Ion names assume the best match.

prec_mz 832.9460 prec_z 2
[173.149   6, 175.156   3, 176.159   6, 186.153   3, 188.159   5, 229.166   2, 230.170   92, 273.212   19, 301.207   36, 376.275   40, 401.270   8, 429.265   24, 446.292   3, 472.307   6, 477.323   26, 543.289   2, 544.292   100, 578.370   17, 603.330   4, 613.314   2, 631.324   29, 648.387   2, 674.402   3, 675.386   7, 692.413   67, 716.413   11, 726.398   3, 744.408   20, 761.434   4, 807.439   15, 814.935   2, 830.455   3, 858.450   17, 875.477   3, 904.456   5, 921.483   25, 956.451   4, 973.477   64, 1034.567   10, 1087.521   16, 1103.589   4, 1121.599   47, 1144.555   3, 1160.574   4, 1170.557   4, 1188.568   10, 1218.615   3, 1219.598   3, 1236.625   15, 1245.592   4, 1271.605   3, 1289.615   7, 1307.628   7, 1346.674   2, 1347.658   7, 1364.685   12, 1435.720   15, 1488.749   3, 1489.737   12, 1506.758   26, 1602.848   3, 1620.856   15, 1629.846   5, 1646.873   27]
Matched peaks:
376.275  y(1)
477.323  y(2)
578.370  y(3)
692.413  y(4)
807.439  y(5)
921.483  y(6)
1034.567  y(7)
1121.599  y(8)
1236.625  y(9)
1364.685  y(10)
301.207  b(1)
429.265  b(2)
544.292  b(3)
631.324  b(4)
744.408  b(5)
858.450  b(6)
973.477  b(7)
1087.521  b(8)
1188.568  b(9)
1289.615  b(10)
674.402  y(4)-18
675.386  y(4)-17
904.456  y(6)-17
1103.589  y(8)-18
1218.615  y(9)-18
1219.598  y(9)-17
1346.674  y(10)-18
1347.658  y(10)-17
613.314  b(4)-18
726.398  b(5)-18
956.451  b(7)-17
1170.557  b(9)-18
1271.605  b(10)-18
273.212  a(1)
401.270  a(2)
603.330  a(4)
716.413  a(5)
830.455  a(6)
1160.574  a(9)
230.170  tag ion
Interpretation: (+229.16)-AQDSLNDNTTK(+229.16)
Confidence: firm, 99%
Formula: C63[13C]8H119N17[15N]2O26
Precursor mass error: -0.5 ppm
Share of listed intensity explained: 82%
Bonds covered: 10 of 10
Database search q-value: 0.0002
Measured neutral mass: 1663.877 Da
Order taken from the database: none

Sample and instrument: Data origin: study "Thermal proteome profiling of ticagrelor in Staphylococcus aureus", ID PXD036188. The origin of the sample is Staphylococcus aureus. Sample details: tmt mix: ticagrelor doses and temperatures (2D thermal proteome profiling). Proteins were cut into peptides with trypsin. What were the spectra measured on? Q Exactive.